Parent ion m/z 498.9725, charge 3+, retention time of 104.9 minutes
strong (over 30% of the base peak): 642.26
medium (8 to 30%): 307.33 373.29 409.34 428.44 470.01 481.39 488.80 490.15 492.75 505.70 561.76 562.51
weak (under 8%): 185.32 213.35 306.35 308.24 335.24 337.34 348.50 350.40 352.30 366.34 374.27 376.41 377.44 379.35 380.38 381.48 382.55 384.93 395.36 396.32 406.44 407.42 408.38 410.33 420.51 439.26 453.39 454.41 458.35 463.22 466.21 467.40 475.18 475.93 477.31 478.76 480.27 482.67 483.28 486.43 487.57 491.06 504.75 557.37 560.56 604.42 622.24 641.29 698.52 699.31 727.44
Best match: VLC[+57.0215]LAVAVGHVK[+229.1629]
Confidence in the match: 0.99
Calculated monoisotopic mass: 1493.8955 Da | Mass error: +0.1 ppm | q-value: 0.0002 | Neutral mass: 1493.896 Da | Stretches of unproven order: V1-L2, A7-V11
Peak identities: 185.32 (a2), 213.35 (b2), 373.29 (b3), 374.27 (b3 iso1), 376.41 (y1), 420.51 (y6++), 428.44 (y10+++), 470.01 (y7++), 486.43 (b4), 505.70 (y8++), 557.37 (b5), 561.76 (y9++), 642.26 (y10++)

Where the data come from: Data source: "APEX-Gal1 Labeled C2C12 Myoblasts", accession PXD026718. The sample derives from Mus musculus. Experimental condition: strain: C2C12; material: myoblast cells; treatment: APEX-galectin-1 proximity labeling; extract: streptavidin enrichment of biotinylated proteins. Digestion: trypsin. Tandem mass spectra were obtained on Orbitrap Fusion by means of CID fragmentation. Fragments were measured at unit resolution, so match them within 0.5 m/z.